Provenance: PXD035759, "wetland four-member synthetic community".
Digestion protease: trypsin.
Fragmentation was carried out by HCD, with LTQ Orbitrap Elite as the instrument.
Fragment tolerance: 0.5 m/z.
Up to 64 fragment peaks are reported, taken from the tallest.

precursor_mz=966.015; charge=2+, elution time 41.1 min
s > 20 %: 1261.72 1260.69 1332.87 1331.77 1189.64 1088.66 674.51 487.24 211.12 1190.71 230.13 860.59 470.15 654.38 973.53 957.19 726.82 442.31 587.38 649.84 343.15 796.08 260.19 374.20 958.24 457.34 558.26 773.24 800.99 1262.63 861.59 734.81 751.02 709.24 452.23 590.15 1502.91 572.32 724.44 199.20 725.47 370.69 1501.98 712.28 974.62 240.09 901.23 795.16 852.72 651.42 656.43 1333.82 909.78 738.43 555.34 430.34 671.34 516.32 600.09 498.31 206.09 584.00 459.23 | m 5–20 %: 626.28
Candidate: INDSGLAATDLWSAQKIK - confident, 99%
Modified residues: none; Calculated mass: 1930.0160 Da; Intensity explained: 54%; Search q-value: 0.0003; Source protein: Major tropism determinant N-terminal domain-containing protein (Ccel_1095, B8HZV4); Precursor neutral mass: 1930.015 Da; Order not fixed by the main ion series: Q15-K16, I17-K18
Peak labels: b2-NH3 (211.12); y2 (260.19); b3 (343.15); b4 (430.34); a5 (459.23); b5-NH3 (470.15); b5 (487.24); y4-H2O (498.31); y4 (516.32); a6 (572.32); y5 (587.38); b7-NH3 (654.38); y6-H2O (656.43); b7 (671.34); y6 (674.51); b8-H2O (724.44); y15^2+ (795.16); y16^2+ (852.72); y7 (860.59); y7 iso1 (861.59); y17^2+ (909.78); precursor-H2O^2+ (957.19); y8 (973.53); y8 iso1 (974.62); y9 (1088.66); y10 (1189.64); y10 iso1 (1190.71); y11 (1260.69); y12 (1331.77); y14 (1501.98); y14 iso1 (1502.91)